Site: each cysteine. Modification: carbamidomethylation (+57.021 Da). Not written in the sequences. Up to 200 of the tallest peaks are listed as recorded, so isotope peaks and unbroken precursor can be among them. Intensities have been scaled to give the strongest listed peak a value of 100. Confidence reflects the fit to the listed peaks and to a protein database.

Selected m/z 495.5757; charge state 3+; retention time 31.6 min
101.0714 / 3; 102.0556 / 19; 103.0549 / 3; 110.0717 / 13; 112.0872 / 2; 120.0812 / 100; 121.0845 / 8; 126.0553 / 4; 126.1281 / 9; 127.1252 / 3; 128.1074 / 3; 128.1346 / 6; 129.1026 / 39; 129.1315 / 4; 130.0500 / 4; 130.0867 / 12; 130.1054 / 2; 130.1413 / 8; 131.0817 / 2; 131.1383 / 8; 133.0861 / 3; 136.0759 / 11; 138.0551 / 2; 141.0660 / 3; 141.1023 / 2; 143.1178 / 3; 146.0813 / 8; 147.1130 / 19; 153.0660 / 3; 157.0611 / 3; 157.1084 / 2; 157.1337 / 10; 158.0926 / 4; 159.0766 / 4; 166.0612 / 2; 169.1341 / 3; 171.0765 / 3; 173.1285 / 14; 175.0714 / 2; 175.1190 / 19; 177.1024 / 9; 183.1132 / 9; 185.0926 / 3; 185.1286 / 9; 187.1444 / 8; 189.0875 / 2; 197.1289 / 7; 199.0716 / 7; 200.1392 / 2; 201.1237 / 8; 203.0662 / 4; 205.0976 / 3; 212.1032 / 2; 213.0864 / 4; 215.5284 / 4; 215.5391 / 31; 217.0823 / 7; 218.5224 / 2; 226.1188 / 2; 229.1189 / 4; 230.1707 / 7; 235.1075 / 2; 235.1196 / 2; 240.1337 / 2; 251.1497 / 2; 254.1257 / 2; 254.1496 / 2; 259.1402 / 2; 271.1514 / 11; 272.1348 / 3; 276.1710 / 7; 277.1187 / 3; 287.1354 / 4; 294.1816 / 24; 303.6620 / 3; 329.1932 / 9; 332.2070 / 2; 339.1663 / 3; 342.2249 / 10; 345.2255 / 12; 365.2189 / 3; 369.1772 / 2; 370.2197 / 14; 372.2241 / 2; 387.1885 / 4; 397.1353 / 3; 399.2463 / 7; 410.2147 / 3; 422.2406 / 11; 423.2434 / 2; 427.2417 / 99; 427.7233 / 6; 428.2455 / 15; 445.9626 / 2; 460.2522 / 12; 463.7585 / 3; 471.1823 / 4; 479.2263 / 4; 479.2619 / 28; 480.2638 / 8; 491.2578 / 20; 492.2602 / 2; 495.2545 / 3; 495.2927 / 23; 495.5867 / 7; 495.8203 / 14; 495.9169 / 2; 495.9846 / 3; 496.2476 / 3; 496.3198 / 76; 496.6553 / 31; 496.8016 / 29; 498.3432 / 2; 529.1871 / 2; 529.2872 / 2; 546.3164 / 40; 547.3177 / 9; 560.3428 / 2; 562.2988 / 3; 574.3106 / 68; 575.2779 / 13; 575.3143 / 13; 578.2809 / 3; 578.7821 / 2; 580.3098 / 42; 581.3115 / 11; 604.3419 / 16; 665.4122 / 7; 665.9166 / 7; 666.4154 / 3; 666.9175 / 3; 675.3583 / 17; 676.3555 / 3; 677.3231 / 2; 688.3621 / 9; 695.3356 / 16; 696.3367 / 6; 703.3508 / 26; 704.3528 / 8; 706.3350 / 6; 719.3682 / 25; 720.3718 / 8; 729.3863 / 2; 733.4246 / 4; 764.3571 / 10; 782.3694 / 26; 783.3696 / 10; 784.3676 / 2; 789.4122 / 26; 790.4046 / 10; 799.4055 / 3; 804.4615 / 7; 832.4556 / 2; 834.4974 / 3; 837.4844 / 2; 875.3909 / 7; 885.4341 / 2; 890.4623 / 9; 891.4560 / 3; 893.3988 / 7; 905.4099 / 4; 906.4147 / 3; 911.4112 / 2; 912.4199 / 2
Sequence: RNVGFESDTGGAFK
Assignment confidence: high
Competing matches: none close
PTMs: none | Molecular formula: C64H97N19O22 | Theoretical neutral mass: 1483.7056 Da | Mass error: -0.2 ppm | Backbone bonds with an ion: 12 of 13 | Organism: Homo sapiens
Interpreted peaks: 147.1130 = y1, 294.1816 = y2, 365.2189 = y3, 183.1132 = y3(2+), 422.2406 = y4, 479.2619 = y5, 240.1337 = y5(2+), 580.3098 = y6, 695.3356 = y7, 782.3694 = y8, 911.4112 = y9, 271.1514 = b2, 370.2197 = b3, 427.2417 = b4, 574.3106 = b5, 703.3508 = b6, 905.4099 = b8, 129.1026 = y1-H2O, 130.0867 = y1-NH3, 276.1710 = y2-H2O, 562.2988 = y6-H2O, 677.3231 = y7-H2O, 339.1663 = y7-H2O(2+), 764.3571 = y8-H2O, 893.3988 = y9-H2O, 254.1257 = b2-NH3, 177.1024 = b3-NH3(2+), 410.2147 = b4-NH3, 342.2249 = a3, 399.2463 = a4, 546.3164 = a5, 675.3583 = a6, 131.0817 = internal TG-CO, 141.0660 = internal TG-H2O, 159.0766 = internal TG, 175.0714 = internal SD-CO, 189.0875 = internal ES-CO, 199.0716 = internal ES-H2O, 203.0662 = internal SD, 205.0976 = internal GF, 217.0823 = internal ES, 277.1187 = internal FE, 287.1354 = internal TGGA, 102.0556 = Imm-E, 112.0872 = Imm-R-NH3, 120.0812 = Imm-F, 121.0845 = Imm-F+i, 423.2434 = y4+i, 428.2455 = b4+i, 480.2638 = y5+i, 547.3177 = a5+i, 575.3143 = b5+i, 581.3115 = y6+i, 676.3555 = a6+i, 696.3367 = y7+i, 704.3528 = b6+i, 783.3696 = y8+i, 784.3676 = y8+2i, 906.4147 = b8+i, 912.4199 = y9+i

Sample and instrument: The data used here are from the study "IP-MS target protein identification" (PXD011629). Experimental condition: material: SDS-PAGE gel band of immunoprecipitate; treatment: immunoprecipitation with monoclonal antibody; extract: antibody pull-down, in-gel digest. Proteins were cut into peptides with trypsin. Tandem mass spectra were obtained by HCD.